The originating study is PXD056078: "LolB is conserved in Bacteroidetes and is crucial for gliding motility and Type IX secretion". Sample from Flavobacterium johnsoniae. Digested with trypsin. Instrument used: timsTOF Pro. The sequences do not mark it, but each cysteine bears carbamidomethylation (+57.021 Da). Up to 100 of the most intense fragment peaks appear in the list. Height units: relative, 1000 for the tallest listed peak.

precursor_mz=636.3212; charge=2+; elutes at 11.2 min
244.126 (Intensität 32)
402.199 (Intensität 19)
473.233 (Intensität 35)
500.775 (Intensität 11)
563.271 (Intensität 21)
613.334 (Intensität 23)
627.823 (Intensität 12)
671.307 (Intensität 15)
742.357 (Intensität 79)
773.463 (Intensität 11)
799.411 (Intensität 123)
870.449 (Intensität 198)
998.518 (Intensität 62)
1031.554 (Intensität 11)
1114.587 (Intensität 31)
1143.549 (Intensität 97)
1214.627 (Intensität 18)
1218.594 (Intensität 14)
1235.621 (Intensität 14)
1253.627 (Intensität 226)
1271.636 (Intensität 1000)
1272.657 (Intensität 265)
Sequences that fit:
* GTDKAGEFYRK [99%]
Mods: none
Molecular formula: C56H86N16O18
Mass error: -2.2 ppm
Cleavages seen: 4 of 10
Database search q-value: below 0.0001
Measured neutral mass: 1270.628 Da
Labelled peaks: 402.199: b4+ | 473.233: b5+ | 563.271: b10++ | 799.411: y6+ | 870.449: y7+ | 1214.627: y10+ | 1271.636: parent+